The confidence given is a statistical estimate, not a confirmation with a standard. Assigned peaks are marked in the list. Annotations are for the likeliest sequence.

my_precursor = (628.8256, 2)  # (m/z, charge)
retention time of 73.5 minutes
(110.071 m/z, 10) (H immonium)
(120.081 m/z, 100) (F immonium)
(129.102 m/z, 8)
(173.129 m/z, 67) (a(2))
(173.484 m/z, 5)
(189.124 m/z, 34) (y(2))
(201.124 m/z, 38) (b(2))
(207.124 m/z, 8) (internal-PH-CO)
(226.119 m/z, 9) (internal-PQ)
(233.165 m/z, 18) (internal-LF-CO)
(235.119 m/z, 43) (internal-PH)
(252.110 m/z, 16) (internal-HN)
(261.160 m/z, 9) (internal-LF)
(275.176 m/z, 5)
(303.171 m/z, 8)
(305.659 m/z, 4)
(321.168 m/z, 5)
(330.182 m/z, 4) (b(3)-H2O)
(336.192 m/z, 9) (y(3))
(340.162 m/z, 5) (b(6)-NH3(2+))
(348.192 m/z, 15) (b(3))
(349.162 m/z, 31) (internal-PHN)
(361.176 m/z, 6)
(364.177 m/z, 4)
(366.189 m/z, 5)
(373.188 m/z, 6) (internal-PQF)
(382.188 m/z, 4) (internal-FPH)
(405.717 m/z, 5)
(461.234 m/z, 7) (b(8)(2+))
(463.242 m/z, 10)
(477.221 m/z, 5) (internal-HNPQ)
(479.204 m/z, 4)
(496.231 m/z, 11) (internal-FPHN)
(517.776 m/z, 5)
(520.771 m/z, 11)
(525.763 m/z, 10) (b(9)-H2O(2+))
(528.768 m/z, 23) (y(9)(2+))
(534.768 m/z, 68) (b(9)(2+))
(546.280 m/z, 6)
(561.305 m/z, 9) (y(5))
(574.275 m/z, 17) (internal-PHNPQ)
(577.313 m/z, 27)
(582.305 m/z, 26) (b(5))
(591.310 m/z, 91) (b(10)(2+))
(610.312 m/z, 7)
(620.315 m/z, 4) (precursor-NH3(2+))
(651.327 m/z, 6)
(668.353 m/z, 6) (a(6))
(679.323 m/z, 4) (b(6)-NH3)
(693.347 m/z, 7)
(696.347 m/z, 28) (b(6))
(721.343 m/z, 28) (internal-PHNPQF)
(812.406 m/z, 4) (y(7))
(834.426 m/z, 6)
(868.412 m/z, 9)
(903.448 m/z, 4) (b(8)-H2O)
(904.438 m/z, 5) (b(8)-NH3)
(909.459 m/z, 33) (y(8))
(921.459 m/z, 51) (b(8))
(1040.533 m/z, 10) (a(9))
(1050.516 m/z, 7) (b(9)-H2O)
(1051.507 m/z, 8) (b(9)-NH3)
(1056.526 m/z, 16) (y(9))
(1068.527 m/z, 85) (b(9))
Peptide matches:
1) SLFPHNPQFIG 99%
Elemental formula: C60H85N15O15 | Theoretical neutral mass: 1255.6350 Da | Error: +1.3 ppm | Cleavages seen: 8 of 10 | Organism: Homo sapiens | Measured neutral mass: 1255.637 Da | Stretches of unproven order: S1-L2, P7-Q8

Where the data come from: Sample from Homo sapiens. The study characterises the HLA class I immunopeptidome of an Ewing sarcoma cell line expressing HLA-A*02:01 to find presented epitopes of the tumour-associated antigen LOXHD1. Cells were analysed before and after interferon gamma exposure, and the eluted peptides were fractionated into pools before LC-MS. Recorded for this sample: run type: fraction series; strain: SK-N-MC expressing HLA-A*02:01; material: cells; health: Ewing sarcoma; treatment: interferon gamma; dose: 100 IU/mL; time: 24 h; extract: HLA class I peptides (bb7.2 immunoprecipitation); fraction: 4. Take into account that no protease digestion was applied to these peptides. Peptides were fragmented with HCD and the spectra were recorded on Orbitrap Fusion.